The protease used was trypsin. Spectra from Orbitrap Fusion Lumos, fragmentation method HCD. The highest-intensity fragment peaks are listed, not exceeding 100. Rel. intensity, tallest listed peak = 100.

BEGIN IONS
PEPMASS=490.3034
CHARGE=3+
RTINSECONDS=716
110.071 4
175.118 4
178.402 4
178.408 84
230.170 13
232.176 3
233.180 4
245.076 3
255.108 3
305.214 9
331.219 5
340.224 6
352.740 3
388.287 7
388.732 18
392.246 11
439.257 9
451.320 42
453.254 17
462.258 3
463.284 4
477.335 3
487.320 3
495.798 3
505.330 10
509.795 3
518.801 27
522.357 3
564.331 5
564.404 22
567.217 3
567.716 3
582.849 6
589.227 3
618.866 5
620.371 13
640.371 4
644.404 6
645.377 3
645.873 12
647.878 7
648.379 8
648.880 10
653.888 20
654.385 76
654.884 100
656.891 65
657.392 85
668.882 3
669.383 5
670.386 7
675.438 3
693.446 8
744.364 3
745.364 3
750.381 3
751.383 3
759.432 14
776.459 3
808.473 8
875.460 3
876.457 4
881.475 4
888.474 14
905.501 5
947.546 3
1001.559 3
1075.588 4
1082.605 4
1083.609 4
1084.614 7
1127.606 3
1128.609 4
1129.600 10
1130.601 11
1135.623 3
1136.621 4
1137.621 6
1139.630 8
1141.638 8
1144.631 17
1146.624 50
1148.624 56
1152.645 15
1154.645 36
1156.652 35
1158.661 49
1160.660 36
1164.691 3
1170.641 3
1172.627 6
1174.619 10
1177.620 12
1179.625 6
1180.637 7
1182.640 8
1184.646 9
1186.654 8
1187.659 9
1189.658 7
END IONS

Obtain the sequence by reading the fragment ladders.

For the precursor at m/z 490.3034 in charge state 3+, the neutral mass is 1467.888 Da.

With water plus a proton (19.018) as the starting point, the y ladder from the C-terminus reads:
y1 451.320: +432.302 = K(+304.21)
y2 564.404: +113.084 = L/I
y3 693.446: +129.042 = E
y4 808.473: +115.027 = D
Subtract the last y ion from the whole peptide (MH+): 660.42 = a gap that this step does not resolve

b ladder (N-terminus first), start = proton (1.007):
b1 392.246: +391.239 = S with the terminal +304.21
b2 505.330: +113.084 = L/I
b4 776.459: +271.129 = maybe D + R; order not shown
b5 905.501: +129.042 = E
Mass difference, last b ion to MH+ minus H2O: 545.38 = maybe K(+304.21) + L/I; order not shown

b 505.330 plus y 808.473 differs from the neutral mass plus two protons by 156.10 = R

The peptide [+304.2071]-SIRDEIK[+304.2071] is the match, with a theoretical mass of 1467.891 Da. These steps cannot tell L from I.

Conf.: very high, 99%
Ion assignments:
- 451.320: y1
- 564.404: y2
- 693.446: y3
- 808.473: y4
- 392.246: b1
- 505.330: b2
- 331.219: b3^2
- 776.459: b4
- 388.732: b4^2
- 905.501: b5
- 453.254: b5^2
- 509.795: b6^2
- 675.438: y3-H2O
- 947.546: y5-NH3
- 487.320: b2-H2O
- 644.404: b3-NH3
- 759.432: b4-NH3
- 888.474: b5-NH3
- 1001.559: b6-NH3
- 477.335: a2
- 305.214: cleaved tag